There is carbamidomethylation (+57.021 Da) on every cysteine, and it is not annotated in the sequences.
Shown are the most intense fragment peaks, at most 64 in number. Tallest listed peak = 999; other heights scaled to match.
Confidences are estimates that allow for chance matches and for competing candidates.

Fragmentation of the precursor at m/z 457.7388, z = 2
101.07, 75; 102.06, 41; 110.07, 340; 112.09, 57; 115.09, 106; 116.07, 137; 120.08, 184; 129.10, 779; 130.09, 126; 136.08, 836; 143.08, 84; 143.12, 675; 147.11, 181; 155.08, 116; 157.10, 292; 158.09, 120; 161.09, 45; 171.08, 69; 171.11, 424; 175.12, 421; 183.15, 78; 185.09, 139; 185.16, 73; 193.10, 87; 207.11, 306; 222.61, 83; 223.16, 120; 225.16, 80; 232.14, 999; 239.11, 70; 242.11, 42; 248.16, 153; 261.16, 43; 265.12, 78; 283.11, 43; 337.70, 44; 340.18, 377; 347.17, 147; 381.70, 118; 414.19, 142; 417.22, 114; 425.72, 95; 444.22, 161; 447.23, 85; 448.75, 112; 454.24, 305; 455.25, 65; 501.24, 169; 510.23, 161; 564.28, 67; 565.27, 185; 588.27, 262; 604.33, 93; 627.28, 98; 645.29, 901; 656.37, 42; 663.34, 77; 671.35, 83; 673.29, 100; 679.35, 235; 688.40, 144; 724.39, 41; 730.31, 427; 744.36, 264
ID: GLVGSGPN(deam)GR (firm)
Precursor mass error: +1.4 ppm
Intensity explained: 38%
Backbone bonds with an ion: 8 of 9
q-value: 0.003
Observed mass: 913.463 Da
Peak annotations: 112.09 -> imm(R-17), 143.12 -> a(2), 158.09 -> y(1)-17, 171.11 -> b(2), 175.12 -> y(1), 232.14 -> y(2), 242.11 -> internal SGP, 347.17 -> y(3), 444.22 -> y(4), 501.24 -> y(5), 588.27 -> y(6), 627.28 -> y(7)-18, 645.29 -> y(7), 744.36 -> y(8)

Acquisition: The analysed material came from Nicotiana benthamiana. Sample details: material: leaf GFP affinity capture eluate; extract: GFP-Trap pull-down, in-gel trypsin digest. Proteins were subjected to digestion with trypsin. Mass spectrometer: Q Exactive.